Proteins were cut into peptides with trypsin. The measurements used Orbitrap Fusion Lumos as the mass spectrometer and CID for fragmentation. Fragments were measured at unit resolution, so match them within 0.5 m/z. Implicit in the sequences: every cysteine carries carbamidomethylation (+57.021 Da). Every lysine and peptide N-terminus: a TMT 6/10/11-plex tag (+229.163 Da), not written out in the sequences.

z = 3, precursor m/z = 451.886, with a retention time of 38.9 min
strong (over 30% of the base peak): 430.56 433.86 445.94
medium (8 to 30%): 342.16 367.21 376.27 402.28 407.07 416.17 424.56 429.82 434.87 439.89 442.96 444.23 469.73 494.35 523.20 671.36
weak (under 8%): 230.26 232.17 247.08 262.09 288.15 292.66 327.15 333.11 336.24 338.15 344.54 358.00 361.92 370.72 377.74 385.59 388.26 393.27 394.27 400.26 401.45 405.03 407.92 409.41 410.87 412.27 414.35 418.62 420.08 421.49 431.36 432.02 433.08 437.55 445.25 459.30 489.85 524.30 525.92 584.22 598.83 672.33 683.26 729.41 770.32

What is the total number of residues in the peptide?
7 residues in total.

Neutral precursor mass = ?
With 1.00728 as the proton mass, (m/z − 1.00728) × 3 = 1352.636 Da.

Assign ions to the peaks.
376.27 y1 +K, 523.20 y2 +M[Oxidation], 683.26 y3 +C, 342.16 y3++, 770.32 y4 +S, 494.35 y6++ +CG, 367.21 b1 +H, 584.22 b3 +CG, 671.36 b4 +S, 416.17 b5++ +C, 407.07 b5-H2O++, 445.94 p-H2O+++, 524.30 y2 isotope, 672.33 b4 isotope

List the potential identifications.
HCGSCM[Oxidation]K
Certainty: 99%
Other possibilities: none